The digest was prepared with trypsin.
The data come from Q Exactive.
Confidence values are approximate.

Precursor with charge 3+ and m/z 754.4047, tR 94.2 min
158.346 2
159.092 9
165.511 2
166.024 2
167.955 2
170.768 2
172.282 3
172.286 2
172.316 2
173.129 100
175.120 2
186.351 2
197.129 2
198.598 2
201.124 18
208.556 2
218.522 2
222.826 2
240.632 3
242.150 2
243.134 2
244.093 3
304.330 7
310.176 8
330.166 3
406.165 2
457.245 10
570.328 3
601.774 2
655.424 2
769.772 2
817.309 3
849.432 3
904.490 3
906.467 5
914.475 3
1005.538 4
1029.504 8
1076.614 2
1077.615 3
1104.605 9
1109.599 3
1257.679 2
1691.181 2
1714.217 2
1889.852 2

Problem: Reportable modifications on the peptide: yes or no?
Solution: None.

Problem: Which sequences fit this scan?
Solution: {"SIETFTRAVVKDGTWIFYK": "secure"}

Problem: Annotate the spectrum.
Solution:
a2 173.129
b2 201.124
y3 457.245
b10 1104.605
imm. W 159.092
y2 310.176
y8 1029.504
b8 906.467
b9 1005.538
a10 M+1 1077.615
y7 914.475
b3 330.166
y4 570.328
a10 1076.614
internal IE 243.134

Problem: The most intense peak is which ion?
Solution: The peak at m/z 173.129 is a2: the first 2 residues (SI), charge 1+, minus CO.